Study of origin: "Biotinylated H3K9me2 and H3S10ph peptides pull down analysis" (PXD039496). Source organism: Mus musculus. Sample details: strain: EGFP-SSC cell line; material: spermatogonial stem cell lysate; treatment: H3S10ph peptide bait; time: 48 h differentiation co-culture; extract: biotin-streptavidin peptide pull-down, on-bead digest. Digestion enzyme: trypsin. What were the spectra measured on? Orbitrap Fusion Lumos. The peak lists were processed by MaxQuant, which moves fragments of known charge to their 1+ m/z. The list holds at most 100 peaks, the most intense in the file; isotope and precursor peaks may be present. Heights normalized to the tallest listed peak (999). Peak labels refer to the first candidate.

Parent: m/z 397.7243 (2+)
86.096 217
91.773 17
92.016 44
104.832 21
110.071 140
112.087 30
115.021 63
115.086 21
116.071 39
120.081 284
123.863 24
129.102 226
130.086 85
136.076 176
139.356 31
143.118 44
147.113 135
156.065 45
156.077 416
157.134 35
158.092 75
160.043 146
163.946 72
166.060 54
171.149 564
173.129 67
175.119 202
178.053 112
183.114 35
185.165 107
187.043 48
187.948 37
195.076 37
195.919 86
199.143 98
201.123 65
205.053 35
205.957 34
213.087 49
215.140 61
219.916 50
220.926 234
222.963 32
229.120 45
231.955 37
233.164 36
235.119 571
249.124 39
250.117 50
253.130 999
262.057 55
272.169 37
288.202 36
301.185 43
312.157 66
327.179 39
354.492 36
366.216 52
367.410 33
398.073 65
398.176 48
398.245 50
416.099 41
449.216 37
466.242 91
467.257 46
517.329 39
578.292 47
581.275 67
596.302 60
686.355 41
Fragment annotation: 156.077 (y1); 253.130 (y2); 366.216 (y3); 467.257 (y4); 596.302 (y5); 199.143 (b2); 235.119 (y2-18); 578.292 (y5-18); 171.149 (a2); 86.096 (imm L/I); 110.071 (imm H)
ID: VVETLPH (prob. 98%)
Modified residues: none | Chemical formula: C36H59N9O11 | Precursor error: +0.8 ppm | Explained intensity: 45% | Bonds covered: 5 of 6 | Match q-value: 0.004 | Specificity: one end was not made by the enzyme | Order not shown by the fragments: none